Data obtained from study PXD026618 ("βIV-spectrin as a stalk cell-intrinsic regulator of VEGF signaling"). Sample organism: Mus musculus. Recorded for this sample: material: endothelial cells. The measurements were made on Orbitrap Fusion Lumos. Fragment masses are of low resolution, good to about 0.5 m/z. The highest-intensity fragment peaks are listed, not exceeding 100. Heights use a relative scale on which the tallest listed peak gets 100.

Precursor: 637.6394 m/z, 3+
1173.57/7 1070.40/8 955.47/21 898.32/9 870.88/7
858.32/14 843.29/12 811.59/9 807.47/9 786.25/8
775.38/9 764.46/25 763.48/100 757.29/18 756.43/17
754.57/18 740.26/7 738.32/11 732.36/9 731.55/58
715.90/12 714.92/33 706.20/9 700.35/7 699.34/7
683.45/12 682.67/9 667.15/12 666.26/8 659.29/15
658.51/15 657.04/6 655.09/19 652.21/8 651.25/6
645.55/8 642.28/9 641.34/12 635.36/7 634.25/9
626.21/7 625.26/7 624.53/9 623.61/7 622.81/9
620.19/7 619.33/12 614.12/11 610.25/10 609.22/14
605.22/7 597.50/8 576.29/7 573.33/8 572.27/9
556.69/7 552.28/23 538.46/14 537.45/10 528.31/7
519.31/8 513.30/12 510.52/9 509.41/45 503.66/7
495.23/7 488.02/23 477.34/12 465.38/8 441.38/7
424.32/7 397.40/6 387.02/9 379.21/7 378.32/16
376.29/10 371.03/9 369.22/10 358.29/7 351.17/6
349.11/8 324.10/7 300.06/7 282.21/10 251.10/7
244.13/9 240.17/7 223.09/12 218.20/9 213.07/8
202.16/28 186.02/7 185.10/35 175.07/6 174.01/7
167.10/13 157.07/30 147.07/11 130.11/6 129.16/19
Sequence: SNPSPPSAAM[Oxidation]GSAVQHSAAK [0.99]
Chemical formula: C78H127N25O29S; Error: +0.6 ppm; Share of listed intensity explained: 36%; Organism: Mus musculus; Precursor neutral mass: 1909.896 Da; Residues the ladder does not order: S1-N2, A9-M10, A13-V14, S17-A18
Fragment assignments: 147.07 y1 | 218.20 y2 | 376.29 y4 | 513.30 y5 | 641.34 y6 | 811.59 y8 | 898.32 y9 | 955.47 y10 | 1173.57 y12 | 622.81 y13^2+ | 666.26 y14^2+ | 714.92 y15^2+ | 763.48 y16^2+ | 509.41 y16^3+ | 538.46 y17^3+ | 202.16 b2 | 667.15 b7 | 738.32 b8 | 129.16 y1-18 | 495.23 y5-18 | 185.10 b2-17 | 282.21 b3-17 | 369.22 b4-17 | 174.01 a2